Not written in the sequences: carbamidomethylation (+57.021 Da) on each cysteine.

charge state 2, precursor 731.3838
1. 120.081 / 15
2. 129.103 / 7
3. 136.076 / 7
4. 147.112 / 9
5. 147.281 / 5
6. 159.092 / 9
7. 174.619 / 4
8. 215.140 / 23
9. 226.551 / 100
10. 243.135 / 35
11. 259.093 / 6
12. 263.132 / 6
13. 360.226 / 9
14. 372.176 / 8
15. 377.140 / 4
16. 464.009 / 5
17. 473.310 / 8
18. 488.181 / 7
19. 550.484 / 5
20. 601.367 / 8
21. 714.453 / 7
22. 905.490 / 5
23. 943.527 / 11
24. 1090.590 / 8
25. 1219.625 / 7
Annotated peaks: 147.112 = y1 +K | 360.226 = y3 +NV | 473.310 = y4 +L | 601.367 = y5 +Q | 714.453 = y6 +L | 943.527 = y8 +ND | 1090.590 = y9 +F | 1219.625 = y10 +E | 243.135 = b2 +IE | 372.176 = b3 +E | 129.103 = y1-H2O | 215.140 = a2 | 259.093 = internal EE | 120.081 = Imm-F
Hits:
1. IEEFNDLQLNVK | very strong
Chemical formula: C65H104N16O22
Error: +1.3 ppm
Backbone bonds with an ion: 8 of 11
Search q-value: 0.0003
Residues whose order the peaks leave open: I1-E2, N5-D6, N10-V11

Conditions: The material is from Fomitopsis pinicola. Cleavage enzyme: trypsin. Instrument used: Orbitrap Exploris 480.